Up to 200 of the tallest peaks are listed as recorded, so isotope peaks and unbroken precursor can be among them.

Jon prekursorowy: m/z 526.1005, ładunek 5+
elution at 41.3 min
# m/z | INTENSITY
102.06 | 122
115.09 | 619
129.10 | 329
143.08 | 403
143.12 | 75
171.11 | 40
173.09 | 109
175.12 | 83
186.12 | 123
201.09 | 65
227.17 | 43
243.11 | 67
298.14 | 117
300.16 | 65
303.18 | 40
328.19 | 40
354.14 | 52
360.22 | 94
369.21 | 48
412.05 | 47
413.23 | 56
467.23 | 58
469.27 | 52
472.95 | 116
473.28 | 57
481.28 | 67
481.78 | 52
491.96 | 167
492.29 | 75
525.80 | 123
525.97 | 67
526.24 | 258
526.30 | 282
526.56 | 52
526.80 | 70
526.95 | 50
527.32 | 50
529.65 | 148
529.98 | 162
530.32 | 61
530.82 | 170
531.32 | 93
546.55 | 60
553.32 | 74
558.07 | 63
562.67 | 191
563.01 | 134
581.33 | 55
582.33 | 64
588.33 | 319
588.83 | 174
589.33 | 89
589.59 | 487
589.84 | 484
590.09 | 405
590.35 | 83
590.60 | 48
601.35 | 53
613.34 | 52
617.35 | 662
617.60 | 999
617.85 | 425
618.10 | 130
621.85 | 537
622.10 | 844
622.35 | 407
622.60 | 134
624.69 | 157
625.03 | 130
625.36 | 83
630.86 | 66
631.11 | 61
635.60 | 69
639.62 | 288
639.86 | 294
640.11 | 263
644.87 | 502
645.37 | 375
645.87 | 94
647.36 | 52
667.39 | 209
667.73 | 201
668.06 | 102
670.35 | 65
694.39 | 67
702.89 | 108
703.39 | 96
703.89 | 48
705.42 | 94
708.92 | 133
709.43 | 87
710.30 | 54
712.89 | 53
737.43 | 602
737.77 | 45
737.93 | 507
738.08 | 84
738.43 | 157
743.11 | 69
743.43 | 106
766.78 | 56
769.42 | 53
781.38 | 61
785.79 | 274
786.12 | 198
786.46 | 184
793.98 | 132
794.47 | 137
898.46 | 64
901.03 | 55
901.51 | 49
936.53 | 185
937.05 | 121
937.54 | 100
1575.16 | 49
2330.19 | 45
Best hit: AAEGANLKADVLGKLDVLEQFRLR, probability 99%
Modified residues: none | Chemical formula: C116H196N34O35 | Calculated monoisotopic mass: 2625.4602 Da | Bonds covered: 17 of 23 | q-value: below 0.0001 | Protein match: YicC family protein (Amuc_1488, B2UL37) | Organism: Akkermansia muciniphila | Order taken from the database: N6-L7, L18-E19, Q20-L23
Peak identities:
102.06	E immonium
115.09	a2
143.08	b2
175.12	y1
243.11	internal GAN
360.22	y5++
472.95	y11+++
473.28	y11+++ 13C
481.28	y7++
481.78	y7++ 13C
491.96	y12+++
492.29	y12+++ 13C
529.65	y13+++
529.98	y13+++ 13C
530.32	y13+++ 13C2
530.82	y8++
531.32	y8++ 13C
562.67	y14+++
563.01	y14+++ 13C
588.33	y9++
588.83	y9++ 13C
589.33	y9++ 13C2
624.69	y16+++
625.03	y16+++ 13C
625.36	y16+++ 13C2
644.87	y10++
645.37	y10++ 13C
645.87	y10++ 13C2
667.39	y17+++
708.92	y11++
737.43	y12++
737.93	y12++ 13C
738.43	y12++ 13C2
743.11	y19+++
766.78	y20+++
785.79	y21+++
786.12	y21+++ 13C
786.46	y21+++ 13C2
793.98	y13++
794.47	y13++ 13C
901.03	y15++
936.53	y16++

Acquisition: Sample: Akkermansia muciniphila ATCC BAA-835. Sample details: strain: MucT (ATCC BAA-835); material: cells; medium: basal medium; treatment: vehicle control; time: 21 h. The protease here was trypsin. Instrument = Orbitrap Exploris 480; fragmentation = HCD.